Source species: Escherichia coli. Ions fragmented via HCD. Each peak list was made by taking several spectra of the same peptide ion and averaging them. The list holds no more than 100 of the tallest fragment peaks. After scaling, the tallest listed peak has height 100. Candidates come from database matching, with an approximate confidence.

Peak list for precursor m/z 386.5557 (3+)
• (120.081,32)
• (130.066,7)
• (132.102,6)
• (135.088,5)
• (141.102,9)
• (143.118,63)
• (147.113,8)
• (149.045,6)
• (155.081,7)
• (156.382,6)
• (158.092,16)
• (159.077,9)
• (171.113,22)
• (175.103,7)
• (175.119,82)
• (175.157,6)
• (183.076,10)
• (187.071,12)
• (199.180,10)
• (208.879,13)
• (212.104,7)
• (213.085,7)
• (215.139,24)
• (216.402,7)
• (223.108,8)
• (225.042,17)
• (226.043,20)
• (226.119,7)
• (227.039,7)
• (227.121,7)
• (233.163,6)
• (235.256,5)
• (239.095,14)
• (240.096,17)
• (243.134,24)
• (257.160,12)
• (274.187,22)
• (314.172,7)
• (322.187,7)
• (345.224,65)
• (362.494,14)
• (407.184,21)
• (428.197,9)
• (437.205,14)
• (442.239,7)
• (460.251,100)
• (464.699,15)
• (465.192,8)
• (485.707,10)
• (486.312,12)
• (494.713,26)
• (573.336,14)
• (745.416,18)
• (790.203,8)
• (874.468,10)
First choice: GLIEATLDAVR [almost certain]
Formula: C50H88N14O17; Theoretical neutral mass: 1156.6452 Da; Matched intensity: 55%; Protein: Multidrug efflux pump subunit AcrB (acrB, P31224); Residues: 959-969; Protein's organism: Escherichia coli; Stretches of unproven order: G1-L2, A5-T6
Peaks accounted for:
| m/z | ion |
|---|---|
| 143.12 | a2 |
| 158.09 | y1-NH3 |
| 159.08 | internal DA-CO |
| 171.11 | b2 |
| 175.12 | y1 |
| 187.07 | internal DA |
| 215.14 | internal TL |
| 243.13 | internal IE |
| 257.16 | y2-NH3 |
| 274.19 | y2 |
| 314.17 | internal IEA |
| 345.22 | y3 |
| 442.24 | y4-H2O |
| 460.25 | y4 |
| 573.34 | y5 |
| 745.42 | y7 |
| 874.47 | y8 |